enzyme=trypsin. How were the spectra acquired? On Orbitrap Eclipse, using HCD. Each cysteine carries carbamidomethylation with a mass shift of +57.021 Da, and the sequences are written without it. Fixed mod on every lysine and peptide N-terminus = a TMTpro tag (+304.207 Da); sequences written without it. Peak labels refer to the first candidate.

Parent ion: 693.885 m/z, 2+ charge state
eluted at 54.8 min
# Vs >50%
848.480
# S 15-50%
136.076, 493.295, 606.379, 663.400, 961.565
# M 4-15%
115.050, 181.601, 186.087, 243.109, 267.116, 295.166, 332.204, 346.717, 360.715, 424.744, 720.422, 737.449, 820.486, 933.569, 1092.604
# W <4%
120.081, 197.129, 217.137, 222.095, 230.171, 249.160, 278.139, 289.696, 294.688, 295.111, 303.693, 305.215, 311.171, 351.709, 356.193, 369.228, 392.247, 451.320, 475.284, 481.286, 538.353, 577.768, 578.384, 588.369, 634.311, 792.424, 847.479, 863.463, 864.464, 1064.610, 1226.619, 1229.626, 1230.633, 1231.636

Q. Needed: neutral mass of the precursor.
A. In daltons, 1385.755, from (m/z − 1.00728) × 2.

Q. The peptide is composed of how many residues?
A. Residue count: 10.

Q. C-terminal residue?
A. Leucine or isoleucine, symbol L/I.

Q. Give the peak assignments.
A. y2 +YL = 295.166, b1 +S = 392.247, b2 +T = 493.295, b3 +I = 606.379, b4 +G = 663.400, b5 +G = 720.422, b6 +Q = 848.480, b7 +I = 961.565, b8 +M = 1092.604, b2-H2O = 475.284, b3-H2O = 588.369, a3 = 578.384, a6 = 820.486, a7 = 933.569, a8 = 1064.610, GG internal = 115.050, GQ internal = 186.087, GGQ internal = 243.109, MY-CO internal = 267.116, MY internal = 295.111, IGGQ internal = 356.193, imm(Y) = 136.076, cleaved tag = 305.215

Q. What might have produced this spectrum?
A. STIGGQIMYL
Confidence: 99%

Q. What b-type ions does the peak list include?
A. b1, b2, b3, b4, b5, b6, b7 and b8.

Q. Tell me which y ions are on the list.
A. y2.